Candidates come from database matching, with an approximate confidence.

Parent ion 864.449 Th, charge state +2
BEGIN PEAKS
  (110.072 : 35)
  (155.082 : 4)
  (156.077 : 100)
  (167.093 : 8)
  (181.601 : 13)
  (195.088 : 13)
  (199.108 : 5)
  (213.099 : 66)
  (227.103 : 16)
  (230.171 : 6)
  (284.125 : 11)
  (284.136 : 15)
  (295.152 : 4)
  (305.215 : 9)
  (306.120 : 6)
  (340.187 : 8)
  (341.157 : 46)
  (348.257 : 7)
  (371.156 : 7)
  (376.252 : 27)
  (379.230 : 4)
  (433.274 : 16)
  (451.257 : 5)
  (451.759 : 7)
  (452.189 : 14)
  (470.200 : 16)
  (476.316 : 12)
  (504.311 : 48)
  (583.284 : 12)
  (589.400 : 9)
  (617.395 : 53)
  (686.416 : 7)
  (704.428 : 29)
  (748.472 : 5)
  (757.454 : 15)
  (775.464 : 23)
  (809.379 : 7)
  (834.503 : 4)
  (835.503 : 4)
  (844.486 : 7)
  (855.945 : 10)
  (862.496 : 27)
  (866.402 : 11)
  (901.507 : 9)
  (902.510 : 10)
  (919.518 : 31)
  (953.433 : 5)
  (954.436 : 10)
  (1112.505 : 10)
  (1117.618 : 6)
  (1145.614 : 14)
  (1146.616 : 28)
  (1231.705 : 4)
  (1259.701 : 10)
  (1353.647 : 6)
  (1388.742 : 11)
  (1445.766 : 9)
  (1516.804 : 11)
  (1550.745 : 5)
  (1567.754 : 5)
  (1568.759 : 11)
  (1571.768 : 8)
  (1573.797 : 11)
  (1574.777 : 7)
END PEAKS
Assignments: y1 = 156.077, y2 = 213.099, b4 = 617.395, b3 = 504.311, y4 = 341.157, immonium H = 110.072, b8 = 919.518, b5 = 704.428, b1 = 376.252, b7 = 862.496, b6 = 775.464, PE internal = 227.103, y5 = 470.200, b2 = 433.274, b6-H2O = 757.454, y3 = 284.136, y5-H2O = 452.189, b10 = 1145.614, y2-H2O = 195.088, y6 = 583.284, a3 = 476.316, GPE internal = 284.125, y9 = 866.402, b8-H2O+i = 902.510, b8-H2O = 901.507, intact tag = 305.215, a4 = 589.400, PEL internal = 340.187, y8 = 809.379, b7-H2O = 844.486, b5-H2O = 686.416, SGPE internal = 371.156, a1 = 348.257, a10 = 1117.618, y10 = 953.433, PE-CO internal = 199.108, a7+i = 835.503, GP internal = 155.082, a7 = 834.503
Top hit: (+304.21)-AGAISASGPELEGAGH [99%]
Formula: C67[13C]7H119N19[15N]2O26
Share of listed intensity explained: 78%
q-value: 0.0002
Species: Mus musculus
Specificity: one end was not made by the enzyme
Order taken from the database: P9-E10

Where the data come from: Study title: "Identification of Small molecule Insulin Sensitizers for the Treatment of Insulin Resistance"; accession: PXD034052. Biological source: Mus musculus. The sample: multiplex: pooled TMTpro-16plex channels of mixed experimental conditions. Protein cleavage by trypsin. Peptides were fragmented with HCD and the spectra were recorded on Orbitrap Eclipse.